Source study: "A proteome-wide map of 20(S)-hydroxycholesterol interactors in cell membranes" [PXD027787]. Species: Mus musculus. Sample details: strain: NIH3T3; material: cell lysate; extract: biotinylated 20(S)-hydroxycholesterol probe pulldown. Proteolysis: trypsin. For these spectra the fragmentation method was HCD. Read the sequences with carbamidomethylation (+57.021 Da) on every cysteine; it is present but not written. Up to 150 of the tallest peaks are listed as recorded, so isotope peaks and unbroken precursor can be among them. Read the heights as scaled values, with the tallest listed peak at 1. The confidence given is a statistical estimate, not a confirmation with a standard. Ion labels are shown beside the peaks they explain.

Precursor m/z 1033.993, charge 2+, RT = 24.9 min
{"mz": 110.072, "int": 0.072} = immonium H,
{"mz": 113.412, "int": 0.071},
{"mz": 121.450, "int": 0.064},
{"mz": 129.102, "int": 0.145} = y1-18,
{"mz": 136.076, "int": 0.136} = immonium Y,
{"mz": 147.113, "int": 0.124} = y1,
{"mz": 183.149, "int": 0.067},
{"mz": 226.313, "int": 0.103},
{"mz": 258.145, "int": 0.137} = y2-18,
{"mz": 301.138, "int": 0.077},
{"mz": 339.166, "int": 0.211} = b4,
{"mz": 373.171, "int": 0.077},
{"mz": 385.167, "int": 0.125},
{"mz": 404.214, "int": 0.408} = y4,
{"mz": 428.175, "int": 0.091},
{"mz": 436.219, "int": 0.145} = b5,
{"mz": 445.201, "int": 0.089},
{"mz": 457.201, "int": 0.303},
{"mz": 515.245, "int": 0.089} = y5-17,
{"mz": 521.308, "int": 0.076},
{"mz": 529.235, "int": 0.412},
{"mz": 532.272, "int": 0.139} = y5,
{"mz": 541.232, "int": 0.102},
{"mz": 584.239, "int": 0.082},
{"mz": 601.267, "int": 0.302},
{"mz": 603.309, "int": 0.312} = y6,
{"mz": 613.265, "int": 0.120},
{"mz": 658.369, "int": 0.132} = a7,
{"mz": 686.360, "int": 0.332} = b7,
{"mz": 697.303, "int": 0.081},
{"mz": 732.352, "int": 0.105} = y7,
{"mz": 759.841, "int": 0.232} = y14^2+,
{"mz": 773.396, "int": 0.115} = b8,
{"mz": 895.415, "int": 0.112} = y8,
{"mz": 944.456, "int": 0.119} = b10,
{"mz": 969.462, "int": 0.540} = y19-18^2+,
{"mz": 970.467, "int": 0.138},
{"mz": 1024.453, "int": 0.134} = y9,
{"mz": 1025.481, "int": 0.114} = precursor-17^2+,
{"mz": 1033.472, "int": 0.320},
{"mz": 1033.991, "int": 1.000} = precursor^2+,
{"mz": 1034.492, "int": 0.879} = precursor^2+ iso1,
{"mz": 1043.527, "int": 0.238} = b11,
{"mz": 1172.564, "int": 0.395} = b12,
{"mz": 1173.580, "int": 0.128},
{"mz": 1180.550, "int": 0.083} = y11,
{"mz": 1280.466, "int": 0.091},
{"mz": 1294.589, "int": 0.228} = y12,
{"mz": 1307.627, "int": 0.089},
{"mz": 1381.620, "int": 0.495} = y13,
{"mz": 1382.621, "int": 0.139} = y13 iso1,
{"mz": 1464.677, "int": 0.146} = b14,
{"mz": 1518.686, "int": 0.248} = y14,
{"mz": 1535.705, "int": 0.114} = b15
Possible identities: {"[Gln->pyro-Glu]-QVAGPLHSNGVEYEAQGAEK": "99%"}
Mods: cyclisation to pyroglutamate on the N-terminus | Formula: C89H135N25O32 | Bonds covered: 14 of 19 | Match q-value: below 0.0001 | Observed mass: 2065.971 Da